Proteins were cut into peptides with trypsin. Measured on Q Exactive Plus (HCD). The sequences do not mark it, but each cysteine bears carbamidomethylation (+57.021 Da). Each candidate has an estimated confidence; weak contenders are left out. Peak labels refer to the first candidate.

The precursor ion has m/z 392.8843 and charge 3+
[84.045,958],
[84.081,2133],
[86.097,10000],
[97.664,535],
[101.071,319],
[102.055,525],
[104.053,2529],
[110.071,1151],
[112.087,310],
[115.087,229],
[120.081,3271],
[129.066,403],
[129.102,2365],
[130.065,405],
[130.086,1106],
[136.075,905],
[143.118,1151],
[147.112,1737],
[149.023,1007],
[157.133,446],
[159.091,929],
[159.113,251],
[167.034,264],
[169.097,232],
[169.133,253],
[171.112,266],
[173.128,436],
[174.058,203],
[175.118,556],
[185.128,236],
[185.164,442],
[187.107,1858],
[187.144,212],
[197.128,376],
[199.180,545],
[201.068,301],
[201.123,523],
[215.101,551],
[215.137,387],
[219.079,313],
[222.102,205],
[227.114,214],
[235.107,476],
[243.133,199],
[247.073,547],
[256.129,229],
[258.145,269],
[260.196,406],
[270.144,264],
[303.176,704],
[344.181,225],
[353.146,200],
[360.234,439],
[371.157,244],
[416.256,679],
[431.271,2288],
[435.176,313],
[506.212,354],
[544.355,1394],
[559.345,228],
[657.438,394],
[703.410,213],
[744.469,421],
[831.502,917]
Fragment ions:
| m/z | ion |
|---|---|
| 147.11 | y1 |
| 360.23 | y3 |
| 431.27 | y4 |
| 544.36 | y5 |
| 657.44 | y6 |
| 744.47 | y7 |
| 831.50 | y8 |
| 416.26 | y8 2+ |
| 247.07 | b2 |
| 129.10 | y1-H2O |
| 130.09 | y1-NH3 |
| 219.08 | a2 |
| 101.07 | int AG-CO |
| 129.07 | int AG |
| 157.13 | int IA-CO |
| 159.11 | int VS-CO |
| 169.10 | int VS-H2O |
| 173.13 | int SL-CO |
| 185.13 | int IA |
| 187.11 | int VS |
| 201.12 | int SL |
| 215.10 | int DV |
| 84.08 | imm K-NH3 |
| 86.10 | imm L/I |
| 104.05 | imm M |
| 112.09 | imm R-NH3 |
First choice: MDVSSLIAGRK
Est. probability: 99%
Chemical formula: C49H89N15O16S | Monoisotopic mass: 1175.6332 Da | Error: -1.8 ppm | Share of listed intensity explained: 63% | Cleavages seen: 8 of 10 | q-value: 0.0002 | Measured neutral mass: 1175.631 Da